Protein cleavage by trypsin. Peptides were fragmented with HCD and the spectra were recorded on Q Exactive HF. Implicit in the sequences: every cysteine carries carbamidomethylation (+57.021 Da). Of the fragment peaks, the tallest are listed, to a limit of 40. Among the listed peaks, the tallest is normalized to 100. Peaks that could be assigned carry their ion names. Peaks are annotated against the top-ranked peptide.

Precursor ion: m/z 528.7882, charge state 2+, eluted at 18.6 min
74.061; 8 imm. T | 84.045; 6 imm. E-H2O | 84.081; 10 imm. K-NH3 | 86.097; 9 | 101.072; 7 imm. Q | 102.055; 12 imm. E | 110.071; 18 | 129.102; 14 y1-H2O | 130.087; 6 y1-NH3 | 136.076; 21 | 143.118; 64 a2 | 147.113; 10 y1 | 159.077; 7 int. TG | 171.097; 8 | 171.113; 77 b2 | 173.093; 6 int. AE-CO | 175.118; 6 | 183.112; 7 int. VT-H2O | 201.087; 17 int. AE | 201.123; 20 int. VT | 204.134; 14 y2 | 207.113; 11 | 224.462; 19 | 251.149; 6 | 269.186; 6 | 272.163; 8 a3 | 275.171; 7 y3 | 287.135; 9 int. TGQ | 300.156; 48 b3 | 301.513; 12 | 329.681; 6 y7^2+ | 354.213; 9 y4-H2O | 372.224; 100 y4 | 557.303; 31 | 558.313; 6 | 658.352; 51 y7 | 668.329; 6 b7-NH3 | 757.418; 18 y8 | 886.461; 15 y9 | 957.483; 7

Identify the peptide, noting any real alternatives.
VAEVTGQPAGK
Estimated confidence: 99%